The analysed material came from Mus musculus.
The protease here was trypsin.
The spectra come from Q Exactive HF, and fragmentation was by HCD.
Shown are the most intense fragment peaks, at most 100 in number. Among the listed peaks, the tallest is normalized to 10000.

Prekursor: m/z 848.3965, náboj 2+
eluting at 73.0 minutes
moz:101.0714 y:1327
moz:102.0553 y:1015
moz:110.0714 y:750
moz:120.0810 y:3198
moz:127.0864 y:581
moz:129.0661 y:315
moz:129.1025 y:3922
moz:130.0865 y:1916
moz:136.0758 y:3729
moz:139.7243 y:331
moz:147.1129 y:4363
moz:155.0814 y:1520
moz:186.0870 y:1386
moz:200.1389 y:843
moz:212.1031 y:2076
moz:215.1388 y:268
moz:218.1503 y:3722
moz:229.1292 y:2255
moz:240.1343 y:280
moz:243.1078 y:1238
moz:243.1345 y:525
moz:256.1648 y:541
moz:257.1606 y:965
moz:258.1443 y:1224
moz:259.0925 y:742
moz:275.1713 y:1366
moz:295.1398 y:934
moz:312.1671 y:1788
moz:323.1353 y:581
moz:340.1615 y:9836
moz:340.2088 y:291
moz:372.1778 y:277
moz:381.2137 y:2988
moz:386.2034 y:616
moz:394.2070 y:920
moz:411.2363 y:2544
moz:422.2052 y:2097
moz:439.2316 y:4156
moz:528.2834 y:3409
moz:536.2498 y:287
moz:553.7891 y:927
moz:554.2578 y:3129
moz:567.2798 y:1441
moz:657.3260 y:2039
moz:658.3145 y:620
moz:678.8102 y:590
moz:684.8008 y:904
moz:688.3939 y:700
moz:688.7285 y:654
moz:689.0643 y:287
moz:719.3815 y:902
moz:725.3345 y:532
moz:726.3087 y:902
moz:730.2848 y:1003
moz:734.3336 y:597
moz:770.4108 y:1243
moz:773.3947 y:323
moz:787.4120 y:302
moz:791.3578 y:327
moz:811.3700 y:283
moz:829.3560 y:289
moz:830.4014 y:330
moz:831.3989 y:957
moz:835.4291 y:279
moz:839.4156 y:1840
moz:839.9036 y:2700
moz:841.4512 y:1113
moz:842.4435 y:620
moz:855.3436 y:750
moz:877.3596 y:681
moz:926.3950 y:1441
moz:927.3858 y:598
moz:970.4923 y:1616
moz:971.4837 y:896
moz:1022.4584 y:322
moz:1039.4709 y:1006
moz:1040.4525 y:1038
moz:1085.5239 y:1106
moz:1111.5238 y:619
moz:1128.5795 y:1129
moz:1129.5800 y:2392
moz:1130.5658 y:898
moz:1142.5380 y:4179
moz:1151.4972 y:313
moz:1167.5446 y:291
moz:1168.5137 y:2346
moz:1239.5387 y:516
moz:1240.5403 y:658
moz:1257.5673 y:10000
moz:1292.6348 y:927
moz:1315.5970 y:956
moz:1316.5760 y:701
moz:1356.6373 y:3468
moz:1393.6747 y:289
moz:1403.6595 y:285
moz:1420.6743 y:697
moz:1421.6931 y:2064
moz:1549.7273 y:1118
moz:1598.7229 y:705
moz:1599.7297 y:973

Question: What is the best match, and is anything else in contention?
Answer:
1) PGGQVDGDEALEFYAK (confidence 0.99)

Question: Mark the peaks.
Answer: 101.0714 [imm(Q)], 102.0553 [imm(E)], 120.0810 [imm(F)], 127.0864 [a2], 129.1025 [y1-H2O], 130.0865 [y1-NH3], 136.0758 [imm(Y)], 147.1129 [y1], 155.0814 [b2], 186.0870 [internal GQ], 200.1389 [y2-H2O], 212.1031 [b3], 215.1388 [internal LE-CO], 218.1503 [y2], 243.1078 [internal GGQ], 243.1345 [internal LE], 312.1671 [a4], 323.1353 [b4-NH3], 340.1615 [b4], 381.2137 [y3], 411.2363 [a5], 422.2052 [b5-NH3], 439.2316 [b5], 528.2834 [y4], 536.2498 [b6-H2O], 554.2578 [b6], 657.3260 [y5], 726.3087 [b8], 734.3336 [y13-NH3(2+)], 770.4108 [y6], 791.3578 [y15-NH3(2+)], 841.4512 [y7], 855.3436 [b9], 926.3950 [b10], 970.4923 [y8], 1039.4709 [b11], 1085.5239 [y9], 1142.5380 [y10], 1151.4972 [b12-NH3], 1168.5137 [b12], 1240.5403 [y11-NH3], 1257.5673 [y11], 1315.5970 [b13], 1356.6373 [y12], 1598.7229 [y15], 1599.7297 [y15 iso1]

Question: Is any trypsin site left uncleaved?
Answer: No.

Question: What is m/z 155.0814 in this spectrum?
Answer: What appears at m/z 155.0814 is b2, namely the first 2 residues (PG), charge 1+.

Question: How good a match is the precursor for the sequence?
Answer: With a calculated m/z of 848.3967, the error comes to -0.2 ppm.

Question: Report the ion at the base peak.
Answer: m/z 1257.5673: y11, the last 11 residues (DGDEALEFYAK), charge 1+.